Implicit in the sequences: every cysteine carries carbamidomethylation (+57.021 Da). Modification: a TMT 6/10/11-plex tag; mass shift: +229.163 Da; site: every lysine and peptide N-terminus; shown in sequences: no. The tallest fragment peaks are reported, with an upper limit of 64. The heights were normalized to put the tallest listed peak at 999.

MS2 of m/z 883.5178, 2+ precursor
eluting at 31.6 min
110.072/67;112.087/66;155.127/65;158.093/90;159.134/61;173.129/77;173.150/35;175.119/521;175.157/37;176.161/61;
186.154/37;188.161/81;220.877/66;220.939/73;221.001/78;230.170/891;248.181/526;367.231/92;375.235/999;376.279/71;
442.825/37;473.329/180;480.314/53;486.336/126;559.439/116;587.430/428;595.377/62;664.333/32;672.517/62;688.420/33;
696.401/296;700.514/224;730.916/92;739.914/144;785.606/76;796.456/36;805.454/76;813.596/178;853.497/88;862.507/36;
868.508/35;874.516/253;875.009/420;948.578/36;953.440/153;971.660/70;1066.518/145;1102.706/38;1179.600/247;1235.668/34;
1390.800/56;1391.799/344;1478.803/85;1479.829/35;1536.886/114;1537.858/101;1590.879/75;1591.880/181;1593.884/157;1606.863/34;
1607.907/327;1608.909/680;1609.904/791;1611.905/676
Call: KLIASMSSDSLR
Match confidence: 0.99
Mods: only the fixed ones | Theoretical neutral mass: 1765.0173 Da | Mass error: +2.1 ppm | Backbone bonds with an ion: 9 of 11 | Source protein: Coagulation factor XIII A chain (F13A1, P00488) | Protein positions: 705-716 | Neutral mass: 1765.021 Da
Annotation: 175.12 is y1, 375.24 is y3, 664.33 is y6, 953.44 is y9, 1066.52 is y10, 1179.60 is y11, 587.43 is b1, 700.51 is b2, 813.60 is b3, 971.66 is b5, 1102.71 is b6, 595.38 is b7++, 1391.80 is b9, 696.40 is b9++, 739.91 is b10++, 796.46 is b11++, 158.09 is y1-NH3, 730.92 is b10-H2O++, 559.44 is a1, 672.52 is a2, 785.61 is a3, 874.52 is p-H2O++, 875.01 is p-NH3++, 112.09 is imm R-NH3, 230.17 is whole tag

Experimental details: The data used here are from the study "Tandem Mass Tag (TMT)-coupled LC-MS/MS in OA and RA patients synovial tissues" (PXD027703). Sample organism: Homo sapiens. Sample details: run type: fraction series; material: synovial tissue; mixed groups: rheumatoid arthritis pools and osteoarthritis pools; extract: high pH reversed-phase peptide fraction. Proteins were digested with trypsin. Acquired on Q Exactive with HCD.